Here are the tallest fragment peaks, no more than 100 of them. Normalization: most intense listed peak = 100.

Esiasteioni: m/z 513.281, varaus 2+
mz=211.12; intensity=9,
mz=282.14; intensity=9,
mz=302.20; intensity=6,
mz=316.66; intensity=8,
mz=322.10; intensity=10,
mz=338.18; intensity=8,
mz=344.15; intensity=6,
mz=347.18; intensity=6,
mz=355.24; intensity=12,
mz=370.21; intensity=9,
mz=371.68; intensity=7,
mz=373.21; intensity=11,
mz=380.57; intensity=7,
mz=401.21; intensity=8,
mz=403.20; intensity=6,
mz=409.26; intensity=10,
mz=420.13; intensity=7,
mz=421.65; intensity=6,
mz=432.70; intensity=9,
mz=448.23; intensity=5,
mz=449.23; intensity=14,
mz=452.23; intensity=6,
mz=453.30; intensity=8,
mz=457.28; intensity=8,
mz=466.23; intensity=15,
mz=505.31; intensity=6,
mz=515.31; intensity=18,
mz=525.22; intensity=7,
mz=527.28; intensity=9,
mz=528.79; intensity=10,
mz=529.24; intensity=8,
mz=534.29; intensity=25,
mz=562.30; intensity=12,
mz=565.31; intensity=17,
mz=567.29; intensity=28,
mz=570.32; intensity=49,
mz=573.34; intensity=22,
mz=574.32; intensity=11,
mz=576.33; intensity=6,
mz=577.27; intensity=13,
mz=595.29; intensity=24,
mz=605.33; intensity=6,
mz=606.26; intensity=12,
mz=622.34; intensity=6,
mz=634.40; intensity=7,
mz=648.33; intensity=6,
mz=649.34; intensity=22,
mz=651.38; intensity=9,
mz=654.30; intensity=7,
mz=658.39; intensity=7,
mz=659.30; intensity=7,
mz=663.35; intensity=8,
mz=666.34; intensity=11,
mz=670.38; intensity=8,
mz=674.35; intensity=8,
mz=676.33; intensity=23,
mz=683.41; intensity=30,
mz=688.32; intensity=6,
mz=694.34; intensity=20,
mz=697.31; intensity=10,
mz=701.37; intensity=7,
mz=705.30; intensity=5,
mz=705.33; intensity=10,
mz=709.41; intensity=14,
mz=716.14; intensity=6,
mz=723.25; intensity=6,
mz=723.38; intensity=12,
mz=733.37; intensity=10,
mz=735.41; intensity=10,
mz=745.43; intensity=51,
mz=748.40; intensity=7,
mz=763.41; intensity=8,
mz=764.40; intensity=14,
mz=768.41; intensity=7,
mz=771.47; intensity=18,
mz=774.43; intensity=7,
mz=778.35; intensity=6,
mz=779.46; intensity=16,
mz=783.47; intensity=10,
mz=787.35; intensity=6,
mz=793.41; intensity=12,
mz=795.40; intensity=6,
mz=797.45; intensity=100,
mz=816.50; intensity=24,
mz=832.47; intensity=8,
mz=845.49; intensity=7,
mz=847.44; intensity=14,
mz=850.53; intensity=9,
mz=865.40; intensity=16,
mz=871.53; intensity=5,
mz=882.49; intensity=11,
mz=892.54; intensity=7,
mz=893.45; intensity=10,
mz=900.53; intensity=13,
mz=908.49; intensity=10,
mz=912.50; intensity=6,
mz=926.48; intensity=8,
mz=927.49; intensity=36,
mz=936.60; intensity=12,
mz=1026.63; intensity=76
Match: VENLTHVTL 99%
Formula: C45H76N12O15 | Calculated monoisotopic mass: 1024.5553 Da | Intensity explained: 21% | Backbone bonds with an ion: 6 of 8 | From protein: Dynactin subunit 4 (DCTN4, Q9UJW0) | Protein positions: 333-341 | Measured neutral mass: 1024.547 Da | Order not fixed by the main ion series: T5-H6, T8-L9
Ions assigned:
m/z 466.23: NLTH internal
m/z 570.32: y5
m/z 666.34: a6
m/z 676.33: b6-H2O
m/z 683.41: y6
m/z 694.34: b6
m/z 793.41: b7
m/z 797.45: y7
m/z 908.49: y8-H2O
m/z 926.48: y8

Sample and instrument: The sample was taken from Homo sapiens. Conditions of this sample: material: pleural effusion cells; clinical group: epithelioid malignant pleural mesothelioma; extract: HLA class I peptides (W6/32 immunoprecipitation). Prep note: protease digestion skipped. Mass spectrometer: Bruker Daltonics timsTOF series.